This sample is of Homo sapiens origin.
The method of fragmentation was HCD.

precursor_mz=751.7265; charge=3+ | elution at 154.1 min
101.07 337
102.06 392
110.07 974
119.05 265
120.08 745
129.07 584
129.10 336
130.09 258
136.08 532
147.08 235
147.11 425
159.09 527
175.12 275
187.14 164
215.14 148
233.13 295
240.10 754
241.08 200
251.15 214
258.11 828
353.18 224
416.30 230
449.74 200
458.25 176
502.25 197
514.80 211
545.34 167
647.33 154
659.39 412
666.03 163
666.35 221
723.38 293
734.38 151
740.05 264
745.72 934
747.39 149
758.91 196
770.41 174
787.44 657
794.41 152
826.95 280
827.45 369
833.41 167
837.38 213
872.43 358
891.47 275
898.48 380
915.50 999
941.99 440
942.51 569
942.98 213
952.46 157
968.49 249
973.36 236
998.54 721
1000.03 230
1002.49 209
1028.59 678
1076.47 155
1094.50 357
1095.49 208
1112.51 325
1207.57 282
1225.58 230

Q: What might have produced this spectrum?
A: EQLTEHLC(+57.02)TIIQQNELRK, probability 0.99

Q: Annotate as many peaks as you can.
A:
101.07 imm Q
102.06 a1
110.07 imm H
129.10 y1-H2O
130.09 y1-NH3
147.11 y1
187.14 int(LT-CO)
215.14 int(LT)
240.10 b2-H2O
241.08 b2-NH3
251.15 int(HL)
258.11 b2
353.18 b3-H2O
416.30 y3
449.74 y7-NH3++
458.25 y7++
514.80 y8++
545.34 y4
659.39 y5
666.03 y16+++
745.72 p-H2O+++
770.41 y6-NH3
787.44 y6
826.95 y13++
827.45 y13++ 13C
833.41 b7-H2O
891.47 y14++
898.48 y7-NH3
915.50 y7
941.99 y15++
998.54 y16++
1028.59 y8
1094.50 b9-H2O
1095.49 b9-NH3
1112.51 b9
1207.57 b10-H2O
1225.58 b10